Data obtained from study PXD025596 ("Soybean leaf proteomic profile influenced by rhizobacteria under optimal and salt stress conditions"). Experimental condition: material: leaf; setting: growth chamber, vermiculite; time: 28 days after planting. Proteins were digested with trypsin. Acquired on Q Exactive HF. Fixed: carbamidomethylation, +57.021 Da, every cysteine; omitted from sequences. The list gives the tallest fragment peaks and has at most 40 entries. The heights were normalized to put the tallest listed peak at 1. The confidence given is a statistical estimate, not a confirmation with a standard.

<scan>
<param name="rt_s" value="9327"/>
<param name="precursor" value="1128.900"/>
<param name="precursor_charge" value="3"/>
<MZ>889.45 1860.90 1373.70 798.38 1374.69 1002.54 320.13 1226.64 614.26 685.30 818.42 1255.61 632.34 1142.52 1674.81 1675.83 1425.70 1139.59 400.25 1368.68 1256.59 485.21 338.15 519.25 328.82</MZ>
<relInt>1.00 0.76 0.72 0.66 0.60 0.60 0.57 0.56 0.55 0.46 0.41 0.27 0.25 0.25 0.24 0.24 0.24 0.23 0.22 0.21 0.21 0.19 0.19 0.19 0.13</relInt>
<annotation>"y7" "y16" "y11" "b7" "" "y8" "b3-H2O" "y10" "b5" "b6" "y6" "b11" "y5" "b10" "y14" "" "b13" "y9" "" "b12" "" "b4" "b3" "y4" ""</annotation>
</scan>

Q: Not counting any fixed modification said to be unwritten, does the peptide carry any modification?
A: The answer is no.

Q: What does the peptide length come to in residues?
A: Peptide length = 30 residues.

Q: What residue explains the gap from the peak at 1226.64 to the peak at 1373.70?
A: Measured gap 147.06 versus residue mass 147.07: a match to phenylalanine (F).

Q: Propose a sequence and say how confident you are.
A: HAEFEALNTEILGVSVDSVFSHLAWIQTDR 99%

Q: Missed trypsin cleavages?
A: None were missed.

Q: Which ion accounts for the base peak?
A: The peak at m/z 889.45 is the ion y7, which here means the last 7 residues (AWIQTDR), charge 1+.

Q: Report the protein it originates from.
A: thioredoxin-dependent peroxiredoxin (LOC100817464, A0A0R4J2P7), residues 124 to 153; the same sequence is also encoded elsewhere (other genes: 2).

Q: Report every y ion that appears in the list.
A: y4, y5, y6, y7, y8, y9, y10, y11, y14 and y16.